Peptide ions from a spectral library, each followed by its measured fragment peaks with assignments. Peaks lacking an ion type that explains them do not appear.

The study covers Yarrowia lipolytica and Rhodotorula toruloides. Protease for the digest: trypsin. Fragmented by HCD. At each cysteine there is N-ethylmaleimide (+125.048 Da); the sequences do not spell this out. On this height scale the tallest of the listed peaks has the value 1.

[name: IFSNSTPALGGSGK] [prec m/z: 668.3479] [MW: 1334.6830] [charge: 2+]
120.080: 0.23 "imm F"
129.101: 0.02 "y1-H2O"
202.082: 0.06 "int. SN"
204.134: 0.02 "y2"
207.112: 0.02 "int. FS-CO"
233.164: 0.66 "a2"
235.107: 0.04 "int. FS"
261.159: 0.32 "b2"
271.103: 0.02 "int. SNS-H2O"
289.114: 0.02 "int. SNS"
330.180: 0.03 "b3-H2O"
343.696: 0.02 "y8++"
348.190: 0.10 "b3"
349.150: 0.02 "int. FSN"
405.209: 0.18 "y5"
436.183: 0.02 "int. FSNS"
444.225: 0.03 "b4-H2O"
462.235: 0.03 "b4"
518.293: 0.10 "y6"
529.267: 0.04 "y12-H2O++"
538.276: 0.02 "y12++"
549.268: 0.02 "b5"
589.328: 0.02 "y7"
602.802: 0.06 "y13-H2O++"
603.295: 0.03 "y13-NH3++"
611.805: 0.02 "y13++"
632.303: 0.04 "b6-H2O"
659.343: 0.11 "precursor-H2O++"
686.383: 0.90 "y8"
787.432: 0.25 "y9"
856.456: 0.03 "y10-H2O"
874.463: 0.28 "y10"
971.480: 0.03 "b10-NH3"
988.507: 0.23 "b10"
1057.526: 0.08 "y12-H2O"
1058.512: 0.12 "y12-NH3"
1075.538: 1.00 "y12"
1205.587: 0.02 "y13-NH3"
1222.606: 0.12 "y13"
END
Probability: 99%